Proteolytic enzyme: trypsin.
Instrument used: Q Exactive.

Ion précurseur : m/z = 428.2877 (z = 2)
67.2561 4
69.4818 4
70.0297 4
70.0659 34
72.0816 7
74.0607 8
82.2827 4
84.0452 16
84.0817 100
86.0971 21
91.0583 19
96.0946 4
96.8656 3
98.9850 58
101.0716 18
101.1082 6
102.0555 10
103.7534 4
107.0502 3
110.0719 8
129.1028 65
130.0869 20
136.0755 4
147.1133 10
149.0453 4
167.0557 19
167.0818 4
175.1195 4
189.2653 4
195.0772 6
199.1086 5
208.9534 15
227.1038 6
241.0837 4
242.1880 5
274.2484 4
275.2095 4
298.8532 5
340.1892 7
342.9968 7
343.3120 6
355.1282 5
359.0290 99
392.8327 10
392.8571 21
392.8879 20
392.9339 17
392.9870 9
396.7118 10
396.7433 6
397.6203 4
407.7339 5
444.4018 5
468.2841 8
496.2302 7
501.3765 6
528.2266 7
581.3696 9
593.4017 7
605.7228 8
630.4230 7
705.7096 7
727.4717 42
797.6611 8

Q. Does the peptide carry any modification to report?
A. No modifications to list.

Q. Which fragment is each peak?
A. 147.1133 y1 | 275.2095 y2 | 501.3765 y4 | 630.4230 y5 | 727.4717 y6 | 468.2841 b4 | 581.3696 b5 | 129.1028 y1-H2O | 130.0869 y1-NH3 | 101.1082 a1 | 70.0659 imm P | 84.0452 imm E-H2O | 84.0817 imm K-NH3 | 86.0971 imm L/I | 102.0555 imm E

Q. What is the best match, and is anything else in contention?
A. {"KPEILKK": "high, 99%"}

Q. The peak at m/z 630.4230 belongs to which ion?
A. Ion: y5. m/z: 630.4230. Corresponds to the last 5 residues (EILKK), charge 1+.

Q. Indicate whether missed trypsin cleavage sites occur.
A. No cut occurred after K6, so the count is 1.